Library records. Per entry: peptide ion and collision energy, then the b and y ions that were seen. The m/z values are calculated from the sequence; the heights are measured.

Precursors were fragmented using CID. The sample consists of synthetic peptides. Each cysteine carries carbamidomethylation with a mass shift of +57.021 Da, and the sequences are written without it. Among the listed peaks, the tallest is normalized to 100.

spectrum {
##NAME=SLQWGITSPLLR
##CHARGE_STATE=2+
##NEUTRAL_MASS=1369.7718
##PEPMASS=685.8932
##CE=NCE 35
(201.123) 2 <b2>
(288.203) 3 <y2>
(329.182) 16 <b3>
(400.255) 1 <y7++>
(401.287) 1 <y3>
(498.340) 71 <y4>
(515.261) 28 <b4>
(521.806) 1 <y9++>
(572.283) 17 <b5>
(585.372) 100 <y5>
(585.835) 100 <y10++>
(642.377) 14 <y11++>
(686.420) 1 <y6>
(786.414) 36 <b7>
(799.504) 28 <y7>
(856.525) 87 <y8>
(873.446) 27 <b8>
(970.499) 1 <b9>
(1042.604) 59 <y9>
(1083.583) 2 <b10>
(1170.663) 3 <y10>
(1196.667) 6 <b11>
}

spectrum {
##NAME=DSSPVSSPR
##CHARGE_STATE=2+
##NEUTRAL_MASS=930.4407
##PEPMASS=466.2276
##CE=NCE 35
(175.119) 9 <y1>
(203.066) 6 <b2>
(272.172) 42 <y2>
(273.156) 4 <y5++>
(290.098) 8 <b3>
(321.682) 100 <y6++>
(359.204) 15 <y3>
(365.198) 52 <y7++>
(387.151) 2 <b4>
(408.714) 2 <y8++>
(446.236) 28 <y4>
(486.219) 8 <b5>
(545.304) 7 <y5>
(573.251) 6 <b6>
(642.357) 78 <y6>
(660.284) 3 <b7>
(729.389) 16 <y7>
(757.336) 1 <b8>
}

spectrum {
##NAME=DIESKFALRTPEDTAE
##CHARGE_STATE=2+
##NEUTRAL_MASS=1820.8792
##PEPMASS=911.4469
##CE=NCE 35
(320.145) 1 <y3>
(358.161) 5 <b3>
(435.172) 1 <y4>
(445.193) 6 <b4>
(516.254) 1 <y9++>
(551.772) 1 <y10++>
(564.215) 2 <y5>
(573.288) 7 <b5>
(581.317) 2 <b10++>
(625.307) 1 <y11++>
(629.843) 2 <b11++>
(661.268) 27 <y6>
(689.354) 6 <y12++>
(694.364) 14 <b12++>
(720.356) 15 <b6>
(732.870) 19 <y13++>
(751.878) 100 <b13++>
(762.315) 25 <y7>
(791.393) 9 <b7>
(797.391) 14 <y14++>
(802.402) 10 <b14++>
(837.920) 24 <b15++>
(853.933) 48 <y15++>
(904.477) 2 <b8>
(918.416) 23 <y8>
(1031.500) 29 <y9>
(1060.579) 38 <b9>
(1102.537) 43 <y10>
(1161.626) 36 <b10>
(1249.606) 61 <y11>
(1258.679) 1 <b11>
(1377.701) 5 <y12>
(1387.722) 5 <b12>
(1464.733) 7 <y13>
(1502.749) 5 <b13>
(1593.776) 2 <y14>
(1603.796) 1 <b14>
(1674.833) 1 <b15>
(1706.859) 1 <y15>
}

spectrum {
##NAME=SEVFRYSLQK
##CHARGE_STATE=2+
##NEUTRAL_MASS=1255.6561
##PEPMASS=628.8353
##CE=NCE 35
(217.082) 19 <b2>
(275.171) 9 <y2>
(310.164) 1 <b5++>
(316.150) 10 <b3>
(388.255) 9 <y3>
(397.730) 1 <y6++>
(435.211) 3 <b7++>
(463.219) 3 <b4>
(471.264) 12 <y7++>
(475.287) 10 <y4>
(491.753) 4 <b8++>
(520.798) 93 <y8++>
(555.783) 3 <b9++>
(585.319) 7 <y9++>
(619.320) 49 <b5>
(638.351) 10 <y5>
(782.383) 15 <b6>
(794.452) 14 <y6>
(869.415) 30 <b7>
(941.520) 30 <y7>
(982.499) 86 <b8>
(1040.589) 15 <y8>
(1110.558) 100 <b9>
(1169.631) 1 <y9>
}

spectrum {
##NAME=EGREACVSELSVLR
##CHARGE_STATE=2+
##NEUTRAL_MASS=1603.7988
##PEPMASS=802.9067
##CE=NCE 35
(288.203) 2 <y2>
(343.172) 6 <b3>
(387.271) 3 <y3>
(401.679) 1 <b7++>
(402.235) 1 <y7++>
(445.195) 1 <b8++>
(472.215) 4 <b4>
(474.303) 7 <y4>
(509.717) 2 <b9++>
(543.252) 2 <b5>
(566.259) 1 <b10++>
(567.303) 1 <y10++>
(587.388) 33 <y5>
(609.775) 2 <b11++>
(659.309) 1 <b12++>
(703.283) 2 <b6>
(709.875) 6 <y12++>
(715.851) 1 <b13++>
(716.430) 6 <y6>
(738.385) 100 <y13++>
(803.462) 1 <y7>
(889.383) 5 <b8>
(902.531) 12 <y8>
(1018.426) 18 <b9>
(1062.561) 11 <y9>
(1131.510) 5 <b10>
(1133.598) 14 <y10>
(1218.542) 3 <b11>
(1262.641) 13 <y11>
(1317.610) 6 <b12>
(1430.694) 12 <b13>
(1475.763) 1 <y13>
}

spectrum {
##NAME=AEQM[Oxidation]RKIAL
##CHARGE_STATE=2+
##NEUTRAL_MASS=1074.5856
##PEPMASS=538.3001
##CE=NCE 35
(201.087) 8 <b2>
(203.139) 5 <y2>
(316.223) 3 <y3>
(316.645) 3 <b5++>
(329.146) 5 <b3>
(380.692) 13 <b6++>
(437.234) 100 <b7++>
(438.260) 42 <y7++>
(444.318) 3 <y4>
(472.753) 62 <b8++>
(476.181) 3 <b4>
(502.781) 6 <y8++>
(600.419) 5 <y5>
(632.282) 4 <b5>
(747.455) 5 <y6>
(760.377) 20 <b6>
(873.461) 6 <b7>
(875.513) 5 <y7>
(944.498) 1 <b8>
(1004.556) 1 <y8>
}

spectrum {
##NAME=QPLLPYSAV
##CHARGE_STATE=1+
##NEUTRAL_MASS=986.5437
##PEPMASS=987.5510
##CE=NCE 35
(276.155) 1 <y3>
(339.203) 2 <b3>
(439.219) 1 <y4>
(452.287) 14 <b4>
(536.271) 100 <y5>
(549.340) 1 <b5>
(649.356) 19 <y6>
(712.403) 5 <b6>
(762.440) 4 <y7>
(799.435) 9 <b7>
(859.492) 3 <y8>
(870.472) 29 <b8>
}

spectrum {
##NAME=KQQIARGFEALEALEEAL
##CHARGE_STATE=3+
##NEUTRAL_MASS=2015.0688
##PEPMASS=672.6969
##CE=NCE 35
(203.139) 3 <y2>
(257.161) 1 <b2>
(285.174) 1 <b5++>
(332.182) 2 <y3>
(363.224) 1 <b6++>
(385.219) 2 <b3>
(391.735) 1 <b7++>
(461.224) 4 <y4>
(465.269) 1 <b8++>
(498.303) 1 <b4>
(529.791) 4 <b9++>
(565.309) 4 <b10++>
(569.341) 3 <b5>
(574.308) 6 <y5>
(621.851) 9 <b11++>
(645.345) 10 <y6>
(686.373) 9 <b12++>
(721.891) 13 <b13++>
(724.375) 2 <y13++>
(774.388) 4 <y7>
(778.433) 38 <b14++>
(782.463) 2 <b7>
(816.436) 6 <y15++>
(842.954) 35 <b15++>
(887.472) 35 <y8>
(907.476) 100 <b16++>
(929.532) 4 <b8>
(942.994) 97 <b17++>
(958.509) 3 <y9>
(1058.574) 2 <b9>
(1087.552) 1 <y10>
(1129.611) 11 <b10>
}

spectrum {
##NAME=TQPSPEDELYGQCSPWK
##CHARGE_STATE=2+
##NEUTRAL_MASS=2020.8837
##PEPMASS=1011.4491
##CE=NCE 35
(327.166) 1 <b3>
(333.192) 1 <y2>
(414.198) 1 <b4>
(430.245) 1 <y3>
(511.251) 1 <b5>
(513.229) 1 <y8++>
(517.277) 1 <y4>
(634.292) 1 <y10++>
(640.294) 1 <b6>
(677.308) 2 <y5>
(691.806) 1 <y11++>
(755.321) 1 <b7>
(756.327) 1 <y12++>
(805.366) 10 <y6>
(848.370) 1 <y14++>
(862.388) 7 <y7>
(884.363) 1 <b8>
(896.896) 100 <y15++>
(997.447) 1 <b9>
(1025.451) 4 <y8>
(1138.535) 2 <y9>
(1160.511) 2 <b10>
(1217.532) 1 <b11>
(1267.578) 3 <y10>
(1345.591) 1 <b12>
(1382.604) 1 <y11>
(1505.621) 1 <b13>
(1511.647) 1 <y12>
(1592.653) 1 <b14>
(1608.700) 5 <y13>
(1689.706) 1 <b15>
(1695.732) 1 <y14>
(1792.785) 5 <y15>
(1875.785) 1 <b16>
}

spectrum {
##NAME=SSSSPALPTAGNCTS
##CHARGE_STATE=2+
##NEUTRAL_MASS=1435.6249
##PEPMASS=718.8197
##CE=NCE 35
(207.098) 1 <y2>
(262.103) 1 <b3>
(349.135) 2 <b4>
(367.128) 1 <y3>
(446.188) 1 <b5>
(481.171) 7 <y4>
(517.225) 4 <b6>
(538.193) 6 <y5>
(630.309) 47 <b7>
(710.277) 58 <y7>
(727.362) 1 <b8>
(807.330) 100 <y8>
(828.410) 3 <b9>
(899.447) 6 <b10>
(920.414) 11 <y9>
(956.468) 2 <b11>
(991.451) 1 <y10>
(1070.511) 3 <b12>
(1088.504) 6 <y11>
(1175.536) 1 <y12>
(1230.542) 2 <b13>
(1262.568) 1 <y13>
(1331.590) 1 <b14>
}

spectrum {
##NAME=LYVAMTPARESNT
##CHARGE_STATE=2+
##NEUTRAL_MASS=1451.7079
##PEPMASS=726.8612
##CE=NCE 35
(234.108) 1 <y2>
(277.155) 13 <b2>
(321.140) 1 <y3>
(339.164) 1 <y6++>
(376.223) 11 <b3>
(387.691) 1 <y7++>
(438.215) 1 <y8++>
(447.260) 11 <b4>
(450.183) 3 <y4>
(502.273) 6 <b9++>
(503.735) 2 <y9++>
(539.253) 1 <y10++>
(578.301) 21 <b5>
(588.788) 18 <y11++>
(606.284) 6 <y5>
(610.311) 5 <b11++>
(667.332) 36 <b12++>
(670.319) 2 <y12++>
(677.321) 4 <y6>
(679.348) 42 <b6>
(774.374) 100 <y7>
(776.401) 2 <b7>
(847.438) 3 <b8>
(875.422) 59 <y8>
(1003.539) 11 <b9>
(1006.462) 28 <y9>
(1077.499) 28 <y10>
(1132.582) 7 <b10>
(1176.568) 12 <y11>
(1219.614) 13 <b11>
(1333.657) 1 <b12>
(1339.631) 1 <y12>
}

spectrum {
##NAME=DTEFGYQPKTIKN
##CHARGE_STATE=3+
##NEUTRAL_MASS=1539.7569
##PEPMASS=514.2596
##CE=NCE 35
(217.082) 13 <b2>
(238.147) 1 <y4++>
(261.156) 1 <y2>
(302.195) 1 <y5++>
(346.124) 12 <b3>
(350.721) 6 <y6++>
(374.240) 1 <y3>
(414.751) 12 <y7++>
(475.287) 7 <y4>
(493.193) 23 <b4>
(496.282) 14 <y8++>
(524.793) 56 <y9++>
(550.214) 3 <b5>
(584.269) 1 <b10++>
(598.327) 100 <y10++>
(640.812) 3 <b11++>
(662.848) 73 <y11++>
(700.435) 3 <y6>
(704.859) 4 <b12++>
(713.278) 4 <b6>
(713.372) 4 <y12++>
(828.494) 1 <y7>
(841.336) 1 <b7>
(938.389) 1 <b8>
(991.557) 1 <y8>
(1167.532) 1 <b10>
(1280.616) 1 <b11>
}

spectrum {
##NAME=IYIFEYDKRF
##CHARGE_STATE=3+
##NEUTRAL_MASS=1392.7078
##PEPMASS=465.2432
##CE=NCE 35
(166.086) 15 <y1>
(277.155) 11 <b2>
(283.158) 1 <y4++>
(322.187) 1 <y2>
(364.690) 4 <y5++>
(390.239) 2 <b3>
(429.211) 3 <y6++>
(450.282) 8 <y3>
(502.745) 12 <y7++>
(537.307) 1 <b4>
(559.287) 100 <y8++>
(565.309) 2 <y4>
(640.819) 18 <y9++>
(666.350) 7 <b5>
(728.373) 2 <y5>
(829.413) 1 <b6>
(857.415) 1 <y6>
(944.440) 1 <b7>
(1004.484) 1 <y7>
(1072.535) 1 <b8>
}